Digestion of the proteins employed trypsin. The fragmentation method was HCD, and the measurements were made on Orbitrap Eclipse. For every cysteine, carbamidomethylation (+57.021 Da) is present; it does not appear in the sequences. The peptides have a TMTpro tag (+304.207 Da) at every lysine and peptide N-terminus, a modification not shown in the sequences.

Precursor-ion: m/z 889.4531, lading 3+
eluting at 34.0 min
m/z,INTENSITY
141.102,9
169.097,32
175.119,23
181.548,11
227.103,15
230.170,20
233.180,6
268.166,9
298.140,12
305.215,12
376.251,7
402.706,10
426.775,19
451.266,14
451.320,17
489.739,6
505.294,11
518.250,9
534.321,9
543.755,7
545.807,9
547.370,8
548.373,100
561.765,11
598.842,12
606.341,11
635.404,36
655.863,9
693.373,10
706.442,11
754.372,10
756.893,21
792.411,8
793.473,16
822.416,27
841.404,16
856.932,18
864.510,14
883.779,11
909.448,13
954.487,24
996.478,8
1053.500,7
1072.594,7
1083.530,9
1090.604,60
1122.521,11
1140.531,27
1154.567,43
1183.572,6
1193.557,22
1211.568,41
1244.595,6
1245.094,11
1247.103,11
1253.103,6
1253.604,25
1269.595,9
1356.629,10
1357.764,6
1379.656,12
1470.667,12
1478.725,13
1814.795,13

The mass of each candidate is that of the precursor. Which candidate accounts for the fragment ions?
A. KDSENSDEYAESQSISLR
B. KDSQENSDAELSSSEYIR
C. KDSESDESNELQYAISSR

B - KDSQENSDAELSSSEYIR. Matching the b and y ions to the spectrum gives 3 for A, 18 for B and 3 for C.

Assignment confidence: 99%
Peak identities:
  175.119 y(1)
  451.266 y(3)
  754.372 y(6)
  841.404 y(7)
  954.487 y(8)
  1083.530 y(9)
  1154.567 y(10)
  1269.595 y(11)
  1356.629 y(12)
  1470.667 y(13)
  1814.795 y(16)
  426.775 b(2)++
  534.321 b(4)++
  598.842 b(5)++
  655.863 b(6)++
  756.893 b(8)++
  792.411 b(9)++
  856.932 b(10)++
  883.779 precursor-NH3+++
  305.215 tag ion